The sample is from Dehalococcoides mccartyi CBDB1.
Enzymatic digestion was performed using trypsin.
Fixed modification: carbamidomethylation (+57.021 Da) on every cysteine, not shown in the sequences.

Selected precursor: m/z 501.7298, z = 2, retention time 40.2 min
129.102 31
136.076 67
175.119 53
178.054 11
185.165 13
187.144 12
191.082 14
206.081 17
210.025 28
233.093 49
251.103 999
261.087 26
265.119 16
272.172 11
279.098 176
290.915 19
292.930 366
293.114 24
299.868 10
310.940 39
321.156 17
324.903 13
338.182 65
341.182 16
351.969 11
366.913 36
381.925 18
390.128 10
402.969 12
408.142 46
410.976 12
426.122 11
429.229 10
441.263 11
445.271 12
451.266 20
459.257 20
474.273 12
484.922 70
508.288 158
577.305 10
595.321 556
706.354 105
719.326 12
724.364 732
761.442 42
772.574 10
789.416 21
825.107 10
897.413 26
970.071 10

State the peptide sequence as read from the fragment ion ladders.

A neutral mass of 1001.445 Da follows from the precursor at m/z 501.7298 with charge 2+.

y ions in order from the C-terminus, measured from water plus a proton (19.018):
y1 175.119: +156.101 = R
y2 338.182: +163.063 = Y
y3 451.266: +113.084 = L/I
y4 508.288: +57.022 = G
y5 595.321: +87.033 = S
y6 724.364: +129.043 = E
The last y ion falls 278.09 short of MH+, which corresponds to tentatively D + Y, or M + M(+15.99), order unknown

b ladder, starting at 1.007 for a proton, read from the N-terminus:
b2 279.098: +278.091 = tentatively D + Y, or F + M, or M + M(+15.99), order unknown
b3 408.142: +129.044 = E

Reading, N- to C-terminus: [278.091]ESGLYR (unresolved stretches are given as masses). Any L could be I.

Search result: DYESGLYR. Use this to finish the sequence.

Gap 278.091 -> DY (278.090)
The peptide's calculated mass is 1001.445 Da.

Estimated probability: 0.99
Assignments:
136.076,imm(Y)
175.119,y1
251.103,a2
261.087,b2-H2O
265.119,internal YE-CO
279.098,b2
293.114,internal YE
321.156,y2-NH3
338.182,y2
390.128,b3-H2O
408.142,b3
451.266,y3
508.288,y4
577.305,y5-H2O
595.321,y5
706.354,y6-H2O
724.364,y6